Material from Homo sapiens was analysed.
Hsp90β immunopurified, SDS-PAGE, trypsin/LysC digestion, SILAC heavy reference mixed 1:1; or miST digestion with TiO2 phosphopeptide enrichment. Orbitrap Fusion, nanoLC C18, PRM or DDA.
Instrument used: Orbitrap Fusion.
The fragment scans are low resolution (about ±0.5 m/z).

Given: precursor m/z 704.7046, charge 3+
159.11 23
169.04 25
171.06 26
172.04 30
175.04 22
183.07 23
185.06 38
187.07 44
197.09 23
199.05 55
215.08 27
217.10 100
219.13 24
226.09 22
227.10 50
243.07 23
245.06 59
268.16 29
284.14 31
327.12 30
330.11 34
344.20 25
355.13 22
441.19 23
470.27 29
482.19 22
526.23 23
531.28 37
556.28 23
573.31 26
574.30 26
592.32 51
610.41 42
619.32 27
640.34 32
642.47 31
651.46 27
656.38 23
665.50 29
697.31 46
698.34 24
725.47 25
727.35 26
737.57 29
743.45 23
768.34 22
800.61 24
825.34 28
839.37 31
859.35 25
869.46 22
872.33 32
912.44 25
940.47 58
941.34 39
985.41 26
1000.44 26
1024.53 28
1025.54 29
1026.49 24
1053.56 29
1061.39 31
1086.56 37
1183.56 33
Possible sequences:
1) MLVDDIGDVTITNDGATILK[Label:13C(6)15N(2)] (0.99)
PTMs: a heavy SILAC label on K20 | Calculated monoisotopic mass: 2111.0911 Da | Precursor error: +0.4 ppm | Intensity explained: 30% | Bond coverage: 11 of 19 | Organism: Homo sapiens | Precursor neutral mass: 2111.092 Da | Residues whose order the peaks leave open: M1-L2, I6-D8, V9-T10, G15-A16, T17-I18, L19-K20
Peak identities:
- a2, 217.10
- b2-H2O, 227.10
- b2, 245.06
- y2, 268.16
- b3, 344.20
- b4-H2O, 441.19
- y4, 482.19
- b5-H2O, 556.28
- b5, 574.30
- y6, 610.41
- y7, 725.47
- y8, 839.37
- b8, 859.35
- y9, 940.47
- y9 M+1, 941.34
- y10, 1053.56